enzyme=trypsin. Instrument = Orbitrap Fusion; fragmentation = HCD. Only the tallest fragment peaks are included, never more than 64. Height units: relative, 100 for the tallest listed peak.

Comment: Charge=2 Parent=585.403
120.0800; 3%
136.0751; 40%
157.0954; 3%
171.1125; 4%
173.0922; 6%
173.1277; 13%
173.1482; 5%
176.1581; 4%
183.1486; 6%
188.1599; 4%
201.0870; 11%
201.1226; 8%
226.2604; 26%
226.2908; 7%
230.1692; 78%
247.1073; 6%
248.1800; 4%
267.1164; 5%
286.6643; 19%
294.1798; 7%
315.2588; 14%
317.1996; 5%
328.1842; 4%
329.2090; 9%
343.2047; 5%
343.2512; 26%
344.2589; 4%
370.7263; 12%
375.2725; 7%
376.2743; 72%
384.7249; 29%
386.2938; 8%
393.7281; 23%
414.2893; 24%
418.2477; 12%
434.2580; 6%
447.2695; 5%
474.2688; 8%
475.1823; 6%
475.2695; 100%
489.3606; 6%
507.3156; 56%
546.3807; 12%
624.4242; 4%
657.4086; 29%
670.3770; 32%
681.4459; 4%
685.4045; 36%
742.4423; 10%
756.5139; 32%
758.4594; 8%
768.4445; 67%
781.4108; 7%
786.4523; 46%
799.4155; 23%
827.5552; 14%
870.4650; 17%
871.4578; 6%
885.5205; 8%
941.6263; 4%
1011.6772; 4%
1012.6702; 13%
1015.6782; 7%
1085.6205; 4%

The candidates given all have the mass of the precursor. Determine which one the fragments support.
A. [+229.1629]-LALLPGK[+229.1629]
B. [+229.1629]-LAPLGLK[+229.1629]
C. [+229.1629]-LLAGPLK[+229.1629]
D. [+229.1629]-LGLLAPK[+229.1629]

Option: B; peptide: [+229.1629]-LAPLGLK[+229.1629].

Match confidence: 0.95
Matched peaks:
intact tag: 230.1692
y1+: 376.2743
y5+: 756.5139
b1+: 343.2512
b2+: 414.2893
y6+: 827.5552
a1+: 315.2588
y3+: 546.3807
a2+: 386.2938
y2+: 489.3606
b5+: 681.4459
b4+: 624.4242